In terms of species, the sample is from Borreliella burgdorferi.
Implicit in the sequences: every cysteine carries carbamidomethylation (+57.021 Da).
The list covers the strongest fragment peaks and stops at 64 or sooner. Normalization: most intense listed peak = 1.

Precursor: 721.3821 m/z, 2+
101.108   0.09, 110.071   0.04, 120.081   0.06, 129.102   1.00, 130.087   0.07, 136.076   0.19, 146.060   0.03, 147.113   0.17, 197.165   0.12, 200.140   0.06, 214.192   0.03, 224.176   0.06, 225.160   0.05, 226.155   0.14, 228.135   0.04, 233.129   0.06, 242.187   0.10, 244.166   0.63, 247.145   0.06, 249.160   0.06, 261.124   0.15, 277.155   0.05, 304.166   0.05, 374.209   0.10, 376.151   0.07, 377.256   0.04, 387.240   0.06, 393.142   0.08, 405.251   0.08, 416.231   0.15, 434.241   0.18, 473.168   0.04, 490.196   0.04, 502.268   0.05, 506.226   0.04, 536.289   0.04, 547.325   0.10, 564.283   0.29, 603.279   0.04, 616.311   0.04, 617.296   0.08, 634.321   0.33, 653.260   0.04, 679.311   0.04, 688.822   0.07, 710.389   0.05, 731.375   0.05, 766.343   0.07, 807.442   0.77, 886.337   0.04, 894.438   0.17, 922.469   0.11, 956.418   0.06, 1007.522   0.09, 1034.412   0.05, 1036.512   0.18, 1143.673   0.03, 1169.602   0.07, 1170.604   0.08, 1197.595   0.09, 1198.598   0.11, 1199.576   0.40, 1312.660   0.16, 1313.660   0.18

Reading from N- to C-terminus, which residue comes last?
Arginine, i.e. R.

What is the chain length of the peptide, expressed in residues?
A total of 11 residues.

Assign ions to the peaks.
- y(10), 1313.660
- b(2), 242.187
- b(3), 405.251
- b(10)²⁺, 634.321
- b(2)-H2O, 224.176
- b(2)-NH3, 225.160
- b(3)-H2O, 387.240
- b(4)-H2O, 502.268
- a(1), 101.108
- a(2), 214.192
- a(3), 377.256
- immonium Y, 136.076

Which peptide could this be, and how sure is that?
KLYDKPIT[+79.9663]EVR
Confidence in the match: high, 98%

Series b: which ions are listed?
b2, b3 and b10.

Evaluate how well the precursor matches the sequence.
The error is +8.2 ppm relative to the theoretical m/z of 721.3762.

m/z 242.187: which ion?
m/z 242.187 is b(2): the first 2 residues (KL), charge 1+.

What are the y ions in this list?
y10.